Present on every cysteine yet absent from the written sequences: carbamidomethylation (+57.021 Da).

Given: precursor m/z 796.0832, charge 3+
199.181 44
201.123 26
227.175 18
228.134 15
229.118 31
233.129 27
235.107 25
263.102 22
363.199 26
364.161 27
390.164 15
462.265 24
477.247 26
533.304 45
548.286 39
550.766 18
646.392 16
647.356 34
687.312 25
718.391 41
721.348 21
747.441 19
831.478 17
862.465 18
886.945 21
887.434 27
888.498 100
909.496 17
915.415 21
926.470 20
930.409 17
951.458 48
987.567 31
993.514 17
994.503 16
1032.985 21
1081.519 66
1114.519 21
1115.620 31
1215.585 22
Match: VEPGSTCAIWGLGAVGLAVALGCK, fairly confident
Calculated mass: 2385.2185 Da
Bonds covered: 11 of 23
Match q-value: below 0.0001
Measured neutral mass: 2385.228 Da
Order not shown by the fragments: V1-E2, P3-I9, W10-L12, G13-A14, G22-K24
Assigned peaks: 201.12 a2, 228.13 int(GLG), 229.12 b2, 364.16 y3, 477.25 y4, 548.29 y5, 647.36 y6, 718.39 y7, 831.48 y8, 887.43 a9, 888.50 y9, 915.42 b9, 987.57 y10, 993.51 y20-H2O^2, 1115.62 y12

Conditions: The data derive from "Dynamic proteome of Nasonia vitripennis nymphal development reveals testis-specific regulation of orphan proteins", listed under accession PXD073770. The sample under study is from Nasonia vitripennis. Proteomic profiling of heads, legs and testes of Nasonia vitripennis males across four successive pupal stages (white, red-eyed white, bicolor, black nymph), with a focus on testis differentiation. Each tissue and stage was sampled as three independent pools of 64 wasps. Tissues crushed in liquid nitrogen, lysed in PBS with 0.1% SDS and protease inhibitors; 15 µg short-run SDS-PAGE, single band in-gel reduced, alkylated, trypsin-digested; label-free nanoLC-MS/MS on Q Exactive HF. Peptides were generated by digestion with trypsin. Instrument for these spectra: Q Exactive HF.